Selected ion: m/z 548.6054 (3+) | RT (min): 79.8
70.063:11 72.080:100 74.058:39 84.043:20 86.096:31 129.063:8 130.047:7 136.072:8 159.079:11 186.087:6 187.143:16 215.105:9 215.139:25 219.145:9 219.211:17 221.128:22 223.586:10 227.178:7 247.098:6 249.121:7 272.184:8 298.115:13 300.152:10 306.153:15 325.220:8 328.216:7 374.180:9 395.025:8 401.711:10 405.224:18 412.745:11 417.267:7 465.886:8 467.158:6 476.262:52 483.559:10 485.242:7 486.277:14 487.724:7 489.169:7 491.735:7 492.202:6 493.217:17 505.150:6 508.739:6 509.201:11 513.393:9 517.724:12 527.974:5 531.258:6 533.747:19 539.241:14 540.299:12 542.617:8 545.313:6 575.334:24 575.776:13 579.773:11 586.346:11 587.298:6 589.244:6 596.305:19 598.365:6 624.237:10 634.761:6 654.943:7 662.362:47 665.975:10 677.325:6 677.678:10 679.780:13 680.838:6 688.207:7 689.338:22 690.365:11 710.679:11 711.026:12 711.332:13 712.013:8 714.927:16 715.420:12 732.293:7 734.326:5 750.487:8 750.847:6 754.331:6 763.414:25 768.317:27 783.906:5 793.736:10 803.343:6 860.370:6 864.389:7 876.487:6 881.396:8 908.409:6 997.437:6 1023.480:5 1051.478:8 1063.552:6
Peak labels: 72.08 (imm V), 476.26 (y4), 662.36 (y6), 74.06 (a1), 86.10 (imm L/I), 768.32 (b7), 763.41 (y7), 575.33 (y5), 221.13 (a2), 689.34 (y13-H2O++), 84.04 (imm E-H2O), 596.31 (y11-H2O++), 405.22 (y3), 306.15 (y2), 300.15 (GEL internal), 1051.48 (b10-H2O), 881.40 (b8), 249.12 (b2), 876.49 (y8)
Plausible peptides:
1) TFGEFGELTSVAVMR (0.90)
Modifications: none; Chemical formula: C73H114N18O23S; Theoretical neutral mass: 1642.8025 Da; Intensity explained: 41%; Bonds covered: 8 of 14; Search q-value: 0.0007; Measured neutral mass: 1642.794 Da; Order not fixed by the main ion series: T1-F2, G3-E7, M14-R15

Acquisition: Origin (species): Morus alba. The sample: material: suspension culture cells; extract: total protein, phenol extraction, tryptic digest. The protease used was trypsin. The mass spectrometer used was 6550 iFunnel Q-TOF LC/MS, with CID as the fragmentation method.